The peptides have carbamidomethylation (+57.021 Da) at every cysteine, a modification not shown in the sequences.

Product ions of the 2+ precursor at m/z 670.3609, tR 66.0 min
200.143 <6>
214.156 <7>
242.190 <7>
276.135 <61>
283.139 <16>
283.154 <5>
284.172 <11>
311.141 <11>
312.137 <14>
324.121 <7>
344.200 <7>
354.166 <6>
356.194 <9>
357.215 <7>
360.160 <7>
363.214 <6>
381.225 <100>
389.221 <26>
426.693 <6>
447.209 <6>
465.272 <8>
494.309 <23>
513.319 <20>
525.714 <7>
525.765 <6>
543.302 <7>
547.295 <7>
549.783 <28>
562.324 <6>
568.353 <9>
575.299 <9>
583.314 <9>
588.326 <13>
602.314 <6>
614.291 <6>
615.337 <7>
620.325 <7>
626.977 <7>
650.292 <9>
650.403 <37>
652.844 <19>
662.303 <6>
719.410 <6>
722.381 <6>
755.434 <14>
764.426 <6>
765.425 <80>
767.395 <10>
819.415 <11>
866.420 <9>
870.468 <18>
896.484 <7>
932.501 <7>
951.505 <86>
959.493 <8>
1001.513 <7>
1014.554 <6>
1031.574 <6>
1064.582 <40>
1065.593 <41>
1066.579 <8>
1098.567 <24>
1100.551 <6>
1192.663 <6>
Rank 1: FQLWN[+0.9840]GVLPHK
Confidence: 99%
Error: -0.9 ppm
Backbone bonds with an ion: 8 of 10
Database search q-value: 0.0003
Observed mass: 1338.707 Da
Assignments: b2+ at 276.135, y2+ at 284.172, y3-H2O+ at 363.214, y3+ at 381.225, b3+ at 389.221, y4+ at 494.309, b4+ at 575.299, y6+ at 650.403, y7+ at 765.425, y8+ at 951.505, b8+ at 959.493, y9+ at 1064.582, y9+ iso1 at 1065.593, y10+ at 1192.663

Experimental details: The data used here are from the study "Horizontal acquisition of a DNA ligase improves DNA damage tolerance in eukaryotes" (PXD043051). The sample comes from Adineta vaga. Sample details: material: whole animal soluble protein extract. The peptides come from proteins digested with trypsin. MS used: timsTOF Pro.